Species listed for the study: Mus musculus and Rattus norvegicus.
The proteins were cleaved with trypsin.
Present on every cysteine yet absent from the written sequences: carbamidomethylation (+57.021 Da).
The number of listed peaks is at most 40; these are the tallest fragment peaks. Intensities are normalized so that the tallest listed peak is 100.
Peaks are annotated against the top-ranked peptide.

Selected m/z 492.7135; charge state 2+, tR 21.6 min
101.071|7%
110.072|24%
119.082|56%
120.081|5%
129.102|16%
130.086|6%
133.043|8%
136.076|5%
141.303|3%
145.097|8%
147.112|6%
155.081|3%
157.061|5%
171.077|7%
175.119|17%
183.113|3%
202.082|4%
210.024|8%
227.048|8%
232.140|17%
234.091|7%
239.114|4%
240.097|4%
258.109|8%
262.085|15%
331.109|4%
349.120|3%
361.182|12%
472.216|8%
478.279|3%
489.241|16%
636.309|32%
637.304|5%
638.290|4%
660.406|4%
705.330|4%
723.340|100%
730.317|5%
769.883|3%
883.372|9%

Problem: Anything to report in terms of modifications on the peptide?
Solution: Negative.

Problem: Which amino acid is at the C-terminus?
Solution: Arginine, i.e. R.

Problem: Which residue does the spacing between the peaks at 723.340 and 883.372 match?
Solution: The peaks are 160.032 apart, matching cysteine (C) with carbamidomethylation with residue mass 160.031.

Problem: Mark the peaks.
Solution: 175.119 is y1, 232.140 is y2, 361.182 is y3, 489.241 is y4, 636.309 is y5, 723.340 is y6, 883.372 is y7, 262.085 is b2, 349.120 is b3, 472.216 is y4-NH3, 705.330 is y6-H2O, 331.109 is b3-H2O, 234.091 is a2, 240.097 is internal QE-H2O, 258.109 is internal QE, 101.071 is Imm-Q, 120.081 is Imm-F, 133.043 is Imm-C(cam)

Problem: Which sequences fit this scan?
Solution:
1. TCSFQEGR - near certain